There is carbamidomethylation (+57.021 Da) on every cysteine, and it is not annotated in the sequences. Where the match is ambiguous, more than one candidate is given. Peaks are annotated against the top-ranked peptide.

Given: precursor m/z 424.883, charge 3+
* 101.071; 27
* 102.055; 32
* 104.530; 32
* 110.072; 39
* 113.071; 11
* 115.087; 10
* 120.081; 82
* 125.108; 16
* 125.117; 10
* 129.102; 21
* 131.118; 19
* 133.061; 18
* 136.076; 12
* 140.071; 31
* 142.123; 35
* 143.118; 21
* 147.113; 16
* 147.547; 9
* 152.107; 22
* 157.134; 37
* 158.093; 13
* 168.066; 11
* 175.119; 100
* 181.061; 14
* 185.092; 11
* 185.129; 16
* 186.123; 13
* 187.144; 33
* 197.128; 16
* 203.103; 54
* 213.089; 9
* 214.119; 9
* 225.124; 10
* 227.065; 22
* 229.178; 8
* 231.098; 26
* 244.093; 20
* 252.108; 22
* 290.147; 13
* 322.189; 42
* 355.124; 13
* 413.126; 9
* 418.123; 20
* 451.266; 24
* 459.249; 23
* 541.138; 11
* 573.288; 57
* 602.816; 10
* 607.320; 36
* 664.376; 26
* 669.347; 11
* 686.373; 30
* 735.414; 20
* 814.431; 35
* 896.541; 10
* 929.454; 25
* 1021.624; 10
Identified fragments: 175.119 y1 +R, 322.189 y2 +F, 459.249 y3 +H, 573.288 y4 +N, 686.373 y5 +L, 814.431 y6 +Q, 929.454 y7 +D, 158.093 y1-NH3, 669.347 y5-NH3, 197.128 b2-H2O, 187.144 a2, 101.071 immonium Q, 102.055 immonium E, 110.072 immonium H, 120.081 immonium F
Peptide: LTEDQLNHFR
Confidence: 99%
Modifications: none; Elemental formula: C55H85N17O18; Calculated monoisotopic mass: 1271.6258 Da; Matched intensity: 42%; Backbone bonds with an ion: 7 of 9; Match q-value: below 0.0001; From protein: Pyruvate dehydrogenase E1 component (aceE, A0ABR4RFW5); Location: 168-177

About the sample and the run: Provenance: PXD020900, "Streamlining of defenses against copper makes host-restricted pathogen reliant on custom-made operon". Organism of origin: Bordetella bronchiseptica. Recorded for this sample: material: cells; medium: Stainer-Scholte medium. Proteins were digested with trypsin. The mass spectrometer was Q Exactive.